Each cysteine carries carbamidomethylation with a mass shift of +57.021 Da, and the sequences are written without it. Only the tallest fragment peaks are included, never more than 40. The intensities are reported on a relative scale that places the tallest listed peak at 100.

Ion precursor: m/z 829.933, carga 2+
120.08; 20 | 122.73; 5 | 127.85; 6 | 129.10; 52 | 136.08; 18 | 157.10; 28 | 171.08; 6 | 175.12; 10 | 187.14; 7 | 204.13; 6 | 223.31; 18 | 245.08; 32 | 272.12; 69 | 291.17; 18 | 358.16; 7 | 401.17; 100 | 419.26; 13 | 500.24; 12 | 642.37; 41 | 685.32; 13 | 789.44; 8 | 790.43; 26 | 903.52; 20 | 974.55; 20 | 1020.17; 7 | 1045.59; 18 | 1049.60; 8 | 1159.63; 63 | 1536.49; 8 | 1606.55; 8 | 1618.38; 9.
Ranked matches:
1. (carb)-LDEVNAALEELKSGK (prob. 90%)
PTMs: carbamylation on the N-terminus
Bonds covered: 11 of 14
Taxon: Nitrososphaera viennensis
Labelled peaks:
129.10 a1+
157.10 b1+
204.13 y2+
245.08 int DE
272.12 b2+
291.17 y3+
401.17 b3+
419.26 y4+
500.24 b4+
685.32 b6+
790.43 y7+
903.52 y8+
974.55 y9+
1045.59 y10+
1159.63 y11+

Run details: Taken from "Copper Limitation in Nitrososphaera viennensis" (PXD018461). The sample was taken from Nitrososphaera viennensis EN76. Enzymatic digestion was performed using trypsin. Instrument used: Q Exactive Plus. Fragment peaks have been charge-reduced to 1+ wherever their charge could be determined.